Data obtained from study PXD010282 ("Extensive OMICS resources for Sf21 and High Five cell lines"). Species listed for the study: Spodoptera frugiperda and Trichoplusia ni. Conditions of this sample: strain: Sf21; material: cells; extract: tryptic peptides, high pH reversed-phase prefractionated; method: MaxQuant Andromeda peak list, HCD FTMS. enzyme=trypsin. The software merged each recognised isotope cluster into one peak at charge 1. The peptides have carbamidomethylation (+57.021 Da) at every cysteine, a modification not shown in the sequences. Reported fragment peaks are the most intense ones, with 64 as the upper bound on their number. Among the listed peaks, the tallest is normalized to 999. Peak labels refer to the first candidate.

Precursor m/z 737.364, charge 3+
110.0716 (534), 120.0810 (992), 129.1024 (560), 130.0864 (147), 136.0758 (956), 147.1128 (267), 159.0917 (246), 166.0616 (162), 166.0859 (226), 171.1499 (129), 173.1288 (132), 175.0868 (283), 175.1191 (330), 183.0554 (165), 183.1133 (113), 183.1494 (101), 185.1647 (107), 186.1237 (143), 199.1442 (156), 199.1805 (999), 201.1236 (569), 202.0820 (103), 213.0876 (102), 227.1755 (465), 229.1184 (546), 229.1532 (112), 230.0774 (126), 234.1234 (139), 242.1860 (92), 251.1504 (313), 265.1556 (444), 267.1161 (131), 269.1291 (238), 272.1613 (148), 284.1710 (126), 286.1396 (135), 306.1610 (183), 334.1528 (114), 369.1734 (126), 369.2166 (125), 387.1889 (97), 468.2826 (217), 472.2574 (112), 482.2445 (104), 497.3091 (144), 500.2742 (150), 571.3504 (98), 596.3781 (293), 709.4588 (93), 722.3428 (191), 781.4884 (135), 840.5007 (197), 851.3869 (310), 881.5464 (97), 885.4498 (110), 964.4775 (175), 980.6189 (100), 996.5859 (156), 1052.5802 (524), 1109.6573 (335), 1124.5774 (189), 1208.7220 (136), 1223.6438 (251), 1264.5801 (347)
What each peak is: 147.1128: y1, 284.1710: y2, 472.2574: y4, 722.3428: y6, 851.3869: y7, 964.4775: y8, 1264.5801: y11, 227.1755: b2, 129.1024: y1-18, 130.0864: y1-17, 199.1805: a2, 272.1613: internal GTL, 286.1396: internal LGD, 387.1889: internal DGTL, 110.0716: imm(H), 120.0810: imm(F), 136.0758: imm(Y), 159.0917: imm(W)
Call: LIFWDGTLGDQIESYSTHK (very likely)
Formula: C101H148N24O32
Matched intensity: 44%
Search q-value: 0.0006